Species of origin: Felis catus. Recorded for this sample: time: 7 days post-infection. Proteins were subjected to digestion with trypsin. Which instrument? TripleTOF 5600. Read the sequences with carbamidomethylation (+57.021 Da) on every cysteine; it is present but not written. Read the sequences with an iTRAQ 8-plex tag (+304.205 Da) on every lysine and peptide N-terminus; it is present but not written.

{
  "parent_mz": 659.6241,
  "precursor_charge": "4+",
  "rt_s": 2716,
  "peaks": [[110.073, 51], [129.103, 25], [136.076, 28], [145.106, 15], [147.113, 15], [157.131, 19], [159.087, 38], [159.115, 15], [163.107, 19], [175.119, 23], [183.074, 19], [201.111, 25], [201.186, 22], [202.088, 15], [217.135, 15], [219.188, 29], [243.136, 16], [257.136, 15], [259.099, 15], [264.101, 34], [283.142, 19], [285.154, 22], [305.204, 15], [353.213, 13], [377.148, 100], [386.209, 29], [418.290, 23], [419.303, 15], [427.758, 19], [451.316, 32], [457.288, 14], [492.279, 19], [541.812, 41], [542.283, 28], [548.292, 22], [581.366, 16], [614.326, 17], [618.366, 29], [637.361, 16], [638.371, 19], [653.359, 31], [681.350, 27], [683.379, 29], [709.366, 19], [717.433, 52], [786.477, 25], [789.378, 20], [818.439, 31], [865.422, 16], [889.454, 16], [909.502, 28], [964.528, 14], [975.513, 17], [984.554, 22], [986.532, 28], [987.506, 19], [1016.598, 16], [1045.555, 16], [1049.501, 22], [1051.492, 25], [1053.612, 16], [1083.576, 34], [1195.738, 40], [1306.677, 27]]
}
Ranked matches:
* LEAVHEVLMLLPPAHYETLR 99%
Mods: only the fixed ones
Formula: C114[13C]7H195N30[15N]O32S
Intensity explained: 28%
Bonds covered: 10 of 19
Species: Felis catus
Precursor neutral mass: 2634.467 Da
Order not shown by the fragments: E2-A3, L8-L11, A14-H15, Y16-L19
Explained peaks: 175.119: y1, 681.350: y5, 889.454: y7, 1083.576: y9, 542.283: y9++, 418.290: b1, 618.366: b3, 717.433: b4, 427.758: b5++, 492.279: b6++, 541.812: b7++, 818.439: y14-NH3++, 457.288: int VLML, 110.073: immonium H, 136.076: immonium Y